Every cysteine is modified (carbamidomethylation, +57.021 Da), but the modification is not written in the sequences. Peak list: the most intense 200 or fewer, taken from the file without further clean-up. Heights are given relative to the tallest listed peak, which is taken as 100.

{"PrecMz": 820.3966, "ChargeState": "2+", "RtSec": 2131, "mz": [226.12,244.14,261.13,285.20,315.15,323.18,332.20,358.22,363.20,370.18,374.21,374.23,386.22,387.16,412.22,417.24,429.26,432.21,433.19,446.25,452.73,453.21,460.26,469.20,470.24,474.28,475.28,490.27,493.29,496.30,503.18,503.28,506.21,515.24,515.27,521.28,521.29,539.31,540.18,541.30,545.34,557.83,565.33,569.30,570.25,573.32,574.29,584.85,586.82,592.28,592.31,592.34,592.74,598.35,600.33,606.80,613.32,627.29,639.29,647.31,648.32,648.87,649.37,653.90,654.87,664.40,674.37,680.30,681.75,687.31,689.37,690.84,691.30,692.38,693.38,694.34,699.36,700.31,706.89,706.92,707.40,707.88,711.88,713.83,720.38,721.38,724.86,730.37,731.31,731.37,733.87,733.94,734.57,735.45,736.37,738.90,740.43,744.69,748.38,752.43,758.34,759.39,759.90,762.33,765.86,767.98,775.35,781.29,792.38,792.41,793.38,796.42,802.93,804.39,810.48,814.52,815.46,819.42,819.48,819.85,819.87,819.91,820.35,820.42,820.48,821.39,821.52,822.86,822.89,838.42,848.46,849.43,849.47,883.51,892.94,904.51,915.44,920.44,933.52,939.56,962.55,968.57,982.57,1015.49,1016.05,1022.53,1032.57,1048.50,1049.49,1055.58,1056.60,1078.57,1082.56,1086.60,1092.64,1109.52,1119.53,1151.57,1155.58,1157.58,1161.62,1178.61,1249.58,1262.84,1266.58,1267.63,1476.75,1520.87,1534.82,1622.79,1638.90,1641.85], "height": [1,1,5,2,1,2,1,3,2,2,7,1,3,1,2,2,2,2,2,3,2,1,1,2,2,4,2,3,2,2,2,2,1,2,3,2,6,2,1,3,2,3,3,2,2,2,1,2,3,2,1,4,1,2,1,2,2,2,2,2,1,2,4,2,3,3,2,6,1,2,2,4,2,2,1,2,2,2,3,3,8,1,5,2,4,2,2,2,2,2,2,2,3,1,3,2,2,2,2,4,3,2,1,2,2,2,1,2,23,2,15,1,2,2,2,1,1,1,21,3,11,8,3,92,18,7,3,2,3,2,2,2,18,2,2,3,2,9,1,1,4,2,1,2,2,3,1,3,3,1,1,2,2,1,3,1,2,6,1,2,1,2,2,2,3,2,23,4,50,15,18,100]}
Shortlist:
  YPIFAQQNYENPR (confident, 99%)
Modifications: none
Precursor mass error: -0.2 ppm
Share of listed intensity explained: 15%
Protein: Cytochrome f (petA, P56771)
Position in protein: 36-48
Organism: Arabidopsis thaliana
Precursor neutral mass: 1638.779 Da
Cleavage: one end was not made by the enzyme
Order taken from the database: N8-Y9, N11-R13
Fragment annotation: 261.13 = b2, 374.21 = b3, 386.22 = y3, 493.29 = a4, 503.28 = b4-H2O, 515.27 = y4, 521.28 = b4, 592.31 = b5, 692.38 = a6, 720.38 = b6, 730.37 = y12-NH3++, 775.35 = y6-NH3, 792.38 = y6, 793.38 = y6 isotope, 848.46 = b7, 920.44 = y7, 1048.50 = y8, 1049.49 = y8 isotope, 1119.53 = y9, 1249.58 = y10-NH3, 1266.58 = y10, 1476.75 = y12

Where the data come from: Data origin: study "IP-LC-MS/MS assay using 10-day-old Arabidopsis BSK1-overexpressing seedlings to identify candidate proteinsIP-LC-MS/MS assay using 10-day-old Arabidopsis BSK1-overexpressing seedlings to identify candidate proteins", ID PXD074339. The material is from Arabidopsis thaliana. Recorded for this sample: material: seedlings; time: 10 days; extract: anti-GFP immunoprecipitation. Cleaved with trypsin. Mass spectrometer timsTOF Pro, fragmentation CID.